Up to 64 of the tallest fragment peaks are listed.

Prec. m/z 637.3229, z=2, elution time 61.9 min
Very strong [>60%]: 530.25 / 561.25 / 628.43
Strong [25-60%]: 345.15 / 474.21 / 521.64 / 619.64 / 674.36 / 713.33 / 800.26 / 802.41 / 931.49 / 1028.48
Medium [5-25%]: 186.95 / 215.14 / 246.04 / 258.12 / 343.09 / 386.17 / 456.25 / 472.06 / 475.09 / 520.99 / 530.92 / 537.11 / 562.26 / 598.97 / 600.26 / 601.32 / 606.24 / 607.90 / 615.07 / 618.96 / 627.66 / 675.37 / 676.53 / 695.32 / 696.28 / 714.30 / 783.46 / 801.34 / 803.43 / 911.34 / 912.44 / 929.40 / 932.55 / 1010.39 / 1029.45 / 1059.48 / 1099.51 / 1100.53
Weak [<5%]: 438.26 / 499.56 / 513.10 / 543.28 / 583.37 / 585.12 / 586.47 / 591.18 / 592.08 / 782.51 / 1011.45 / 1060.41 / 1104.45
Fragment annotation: precursor-H2O 2+ at 628.43; y5 at 561.25; y9 2+ at 530.25; y6 at 674.36; b6 at 713.33; y8 at 931.49; y4 at 474.21; y7 at 802.41; y3 at 345.15; b7 at 800.26; b9 at 1028.48; b4 at 472.06; b10 at 1099.51; b5 at 600.26; y2 at 246.04; y5 M+1 at 562.26; b8-H2O at 911.34; y9 at 1059.48; y8 M+1 at 932.55; b8 at 929.40; b3 at 343.09; b9 M+1 at 1029.45; y7 M+1 at 803.43; b10 M+1 at 1100.53; b6 M+1 at 714.30; y4-H2O at 456.25; y6 M+1 at 675.37; b9-H2O at 1010.39; b6-NH3 at 696.28; b7-NH3 at 783.46; y4 M+1 at 475.09; b2 at 215.14; a2 at 186.95; b7 M+1 at 801.34; b6-H2O at 695.32; y9 M+1 at 1060.41; y5-H2O at 543.28
Rank 1: DVQEQLSEVAR (almost certain)
Modified residues: none | Explained intensity: 76% | Backbone bonds with an ion: 9 of 10 | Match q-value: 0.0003 | Species: Thermaerobacillus caldiproteolyticus | Measured neutral mass: 1272.631 Da

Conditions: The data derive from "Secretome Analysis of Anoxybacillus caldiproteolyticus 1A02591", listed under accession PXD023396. The analysed material came from Thermaerobacillus caldiproteolyticus. Conditions of this sample: strain: 1A02591; material: culture supernatant (secretome); medium: casein medium (0.3% casein, 0.2% yeast extract, artificial seawater, pH 7.5); time: 12 h growth at 55°C; extract: TCA/acetone precipitated proteins, trypsin digest; genome: JAEILW000000000. The peptides come from proteins digested with trypsin. The peptide ions were fragmented by CID; the mass spectrometer was LTQ Orbitrap Elite. The fragment scans are low resolution (about ±0.5 m/z).